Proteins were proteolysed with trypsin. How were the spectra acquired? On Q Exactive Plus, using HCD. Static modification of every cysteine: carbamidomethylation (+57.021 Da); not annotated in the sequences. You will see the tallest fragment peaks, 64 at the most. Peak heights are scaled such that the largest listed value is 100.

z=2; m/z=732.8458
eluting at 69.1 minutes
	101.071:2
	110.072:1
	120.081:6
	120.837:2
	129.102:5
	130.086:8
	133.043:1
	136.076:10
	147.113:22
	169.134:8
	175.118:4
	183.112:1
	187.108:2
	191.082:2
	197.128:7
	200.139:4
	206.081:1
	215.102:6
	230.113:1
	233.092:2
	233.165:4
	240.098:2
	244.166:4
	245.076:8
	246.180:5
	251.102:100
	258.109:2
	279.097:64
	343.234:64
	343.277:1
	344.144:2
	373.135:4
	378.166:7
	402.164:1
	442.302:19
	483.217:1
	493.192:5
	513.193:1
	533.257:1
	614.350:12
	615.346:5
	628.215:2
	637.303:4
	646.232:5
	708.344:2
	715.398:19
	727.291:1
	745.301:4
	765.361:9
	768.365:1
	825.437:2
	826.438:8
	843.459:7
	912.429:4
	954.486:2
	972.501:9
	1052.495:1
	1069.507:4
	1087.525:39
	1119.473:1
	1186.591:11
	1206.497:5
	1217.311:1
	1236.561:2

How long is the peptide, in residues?
Residue count: 13.

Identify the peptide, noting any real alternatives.
DYVDEQTGDVPVK, confident

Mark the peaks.
101.071 immonium Q | 129.102 y1-18 | 130.086 y1-17 | 136.076 immonium Y | 147.113 y1 | 169.134 internal VP-28 | 187.108 internal VD-28 | 197.128 internal VP | 215.102 internal VD | 230.113 internal QT | 240.098 internal EQ-18 | 245.076 internal DE | 246.180 y2 | 251.102 a2 | 258.109 internal EQ | 279.097 b2 | 343.234 y3 | 344.144 internal VDE | 373.135 internal DEQ | 378.166 b3 | 402.164 internal QTGD | 442.302 y4 | 493.192 b4 | 614.350 y6 | 715.398 y7 | 843.459 y8 | 954.486 y9-18 | 972.501 y9 | 1069.507 y10-18 | 1087.525 y10 | 1186.591 y11

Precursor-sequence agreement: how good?
The calculated m/z is 732.8463, so the error is -0.7 ppm.

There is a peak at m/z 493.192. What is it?
Ion: b4. m/z: 493.192. Corresponds to the first 4 residues (DYVD), charge 1+.

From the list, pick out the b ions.
b2, b3 and b4.